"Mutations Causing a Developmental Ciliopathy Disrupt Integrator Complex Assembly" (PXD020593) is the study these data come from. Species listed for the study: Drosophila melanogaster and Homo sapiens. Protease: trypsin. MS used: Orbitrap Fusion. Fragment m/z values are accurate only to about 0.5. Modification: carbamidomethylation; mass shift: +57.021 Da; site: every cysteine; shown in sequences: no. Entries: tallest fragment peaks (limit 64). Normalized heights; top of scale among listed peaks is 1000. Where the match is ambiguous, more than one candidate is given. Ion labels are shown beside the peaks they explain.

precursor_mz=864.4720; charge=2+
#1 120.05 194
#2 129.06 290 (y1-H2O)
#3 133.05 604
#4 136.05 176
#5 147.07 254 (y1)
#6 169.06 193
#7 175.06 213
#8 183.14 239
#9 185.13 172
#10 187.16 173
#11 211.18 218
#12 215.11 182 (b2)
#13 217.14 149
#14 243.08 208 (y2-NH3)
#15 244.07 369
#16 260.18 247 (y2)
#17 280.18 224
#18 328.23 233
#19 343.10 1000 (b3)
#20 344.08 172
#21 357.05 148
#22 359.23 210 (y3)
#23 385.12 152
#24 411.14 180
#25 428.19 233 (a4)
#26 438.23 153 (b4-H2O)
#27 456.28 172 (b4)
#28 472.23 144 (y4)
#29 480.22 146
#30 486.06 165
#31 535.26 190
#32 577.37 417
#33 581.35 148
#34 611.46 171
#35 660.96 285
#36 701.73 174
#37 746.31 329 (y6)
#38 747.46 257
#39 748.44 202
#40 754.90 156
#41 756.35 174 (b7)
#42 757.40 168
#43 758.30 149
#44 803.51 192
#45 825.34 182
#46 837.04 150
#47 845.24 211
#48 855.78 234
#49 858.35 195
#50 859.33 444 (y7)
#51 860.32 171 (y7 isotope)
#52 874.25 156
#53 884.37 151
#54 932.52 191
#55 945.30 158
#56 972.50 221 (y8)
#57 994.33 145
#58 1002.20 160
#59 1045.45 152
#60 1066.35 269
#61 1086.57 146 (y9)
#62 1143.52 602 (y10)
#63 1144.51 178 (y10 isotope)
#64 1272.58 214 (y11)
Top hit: VDQIEGNLLCNLVLK
Probability: 99%
Modifications: only the fixed ones
Calculated monoisotopic mass: 1726.9288 Da
Mass error: +0.4 ppm
Explained intensity: 38%
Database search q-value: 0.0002
Protein match: Enhancer of mRNA-decapping protein 4 homolog (Ge-1, Q9VKK1)
Organism: Drosophila melanogaster
Measured neutral mass: 1726.929 Da